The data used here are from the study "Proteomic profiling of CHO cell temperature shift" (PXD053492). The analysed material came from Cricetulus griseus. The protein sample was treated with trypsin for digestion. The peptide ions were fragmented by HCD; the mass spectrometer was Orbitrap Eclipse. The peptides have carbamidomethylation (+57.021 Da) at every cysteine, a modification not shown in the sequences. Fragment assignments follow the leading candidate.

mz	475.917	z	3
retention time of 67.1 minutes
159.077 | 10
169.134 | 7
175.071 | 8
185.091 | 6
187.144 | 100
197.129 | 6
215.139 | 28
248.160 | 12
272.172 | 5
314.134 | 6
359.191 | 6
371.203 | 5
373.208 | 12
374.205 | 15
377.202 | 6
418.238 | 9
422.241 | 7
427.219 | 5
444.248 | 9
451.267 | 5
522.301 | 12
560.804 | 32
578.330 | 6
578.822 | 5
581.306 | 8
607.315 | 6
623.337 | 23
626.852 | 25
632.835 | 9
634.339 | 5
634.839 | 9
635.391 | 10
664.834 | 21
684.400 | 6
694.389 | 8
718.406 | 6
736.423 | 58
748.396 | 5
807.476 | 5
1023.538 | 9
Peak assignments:
373.208 → y3 +PEK
444.248 → y4 +A
581.306 → y5 +H
694.389 → y6 +L
807.476 → y7 +I
1023.538 → y9 +SE
560.804 → y10²⁺ +P
374.205 → y10³⁺
634.339 → y11²⁺ +F
159.077 → b2 +SA
427.219 → y4-NH3
Top hit: SAFPSEILHAPEK
Assignment confidence: confident
PTMs: none
Calculated mass: 1424.7300 Da
Share of listed intensity explained: 22%
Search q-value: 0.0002
Precursor neutral mass: 1424.729 Da
Residues the ladder does not order: S1-A2, S5-E6, P11-K13